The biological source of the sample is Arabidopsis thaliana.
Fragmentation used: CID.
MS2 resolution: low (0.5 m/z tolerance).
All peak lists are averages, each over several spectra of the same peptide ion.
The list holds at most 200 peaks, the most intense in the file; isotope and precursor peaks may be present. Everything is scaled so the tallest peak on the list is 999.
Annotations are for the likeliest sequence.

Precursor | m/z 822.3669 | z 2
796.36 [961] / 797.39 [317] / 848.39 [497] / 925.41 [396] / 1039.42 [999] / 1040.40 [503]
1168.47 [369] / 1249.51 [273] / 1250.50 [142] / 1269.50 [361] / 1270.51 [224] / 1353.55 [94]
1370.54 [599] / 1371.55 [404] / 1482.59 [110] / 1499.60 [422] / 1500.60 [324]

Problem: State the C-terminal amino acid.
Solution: Residue: arginine (R).

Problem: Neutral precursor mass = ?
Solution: 1642.719 Da, found by subtracting 1.00728 from the m/z and multiplying the difference by 2.

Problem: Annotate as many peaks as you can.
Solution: 796.36 is y7 | 925.41 is y8 +E | 1039.42 is y9 +N | 1168.47 is y10 +E | 1269.50 is y11 +T | 1370.54 is y12 +T | 848.39 is b6 | 1249.51 is b10 | 1353.55 is y12-NH3 | 797.39 is y7 iso1 | 1040.40 is y9 iso1 | 1250.50 is b10 iso1 | 1270.51 is y11 iso1 | 1371.55 is y12 iso1

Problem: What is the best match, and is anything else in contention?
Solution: [+144.1021]-ETTENESANEGYR - 99%

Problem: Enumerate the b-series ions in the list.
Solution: b6 and b10.

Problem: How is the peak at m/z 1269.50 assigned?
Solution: mz=1269.50; ion=y11; description=the last 11 residues (TENESANEGYR), charge 1+

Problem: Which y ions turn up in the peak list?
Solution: y7, y8, y9, y10, y11 and y12.

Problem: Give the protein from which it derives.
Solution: Photosystem II protein D1 (psbA, P83755), residues 226 to 238.